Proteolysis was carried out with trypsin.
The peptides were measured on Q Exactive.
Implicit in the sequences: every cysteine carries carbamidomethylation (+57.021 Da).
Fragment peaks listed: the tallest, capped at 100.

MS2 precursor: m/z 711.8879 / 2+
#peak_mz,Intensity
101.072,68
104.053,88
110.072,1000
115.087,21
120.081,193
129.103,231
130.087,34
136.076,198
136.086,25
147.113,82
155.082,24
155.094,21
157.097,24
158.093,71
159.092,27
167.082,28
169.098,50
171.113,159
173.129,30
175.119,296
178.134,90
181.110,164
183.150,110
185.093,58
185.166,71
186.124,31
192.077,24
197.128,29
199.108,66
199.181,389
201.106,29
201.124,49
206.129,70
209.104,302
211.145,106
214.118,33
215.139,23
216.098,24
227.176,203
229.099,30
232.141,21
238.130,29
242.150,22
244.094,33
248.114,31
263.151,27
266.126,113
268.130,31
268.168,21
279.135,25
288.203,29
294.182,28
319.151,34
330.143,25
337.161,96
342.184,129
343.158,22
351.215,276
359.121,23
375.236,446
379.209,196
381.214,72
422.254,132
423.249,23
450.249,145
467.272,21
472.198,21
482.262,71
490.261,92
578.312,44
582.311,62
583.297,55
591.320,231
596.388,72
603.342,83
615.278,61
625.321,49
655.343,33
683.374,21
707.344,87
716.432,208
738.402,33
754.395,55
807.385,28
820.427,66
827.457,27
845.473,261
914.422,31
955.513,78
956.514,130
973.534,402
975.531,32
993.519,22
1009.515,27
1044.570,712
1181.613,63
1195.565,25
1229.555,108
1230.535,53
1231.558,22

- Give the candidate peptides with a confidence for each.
    LGAHAQELLDSIR - secure

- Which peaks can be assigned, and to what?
  110.07  immonium H
1044.57  y9+
375.24  y3+
973.53  y8+
199.18  LL-CO internal
209.10  AH internal
175.12  y1+
351.22  a4+
845.47  y7+
591.32  y10++
716.43  y6+
227.18  LL internal
379.21  b4+
181.11  AH-CO internal
171.11  b2+
450.25  b5+
422.25  a5+
956.51  y8-NH3+
266.13  GAH internal
337.16  HAQ internal
490.26  y4+
707.34  b7+
603.34  y5+
955.51  y8-H2O+
158.09  y1-NH3+
101.07  immonium Q
820.43  b8+
1181.61  y10+
582.31  y10-H2O++
201.12  SI internal
578.31  b6+
655.34  y12++
173.13  SI-CO internal
288.20  y2+
827.46  y7-H2O+
242.15  b3+

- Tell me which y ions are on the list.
  y1, y2, y3, y4, y5, y6, y7, y8, y9, y10 and y12.

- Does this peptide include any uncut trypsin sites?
  Count: 0.

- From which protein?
  TPR domain-containing protein (NCU09382, Q7SCW2), residues 346 to 358.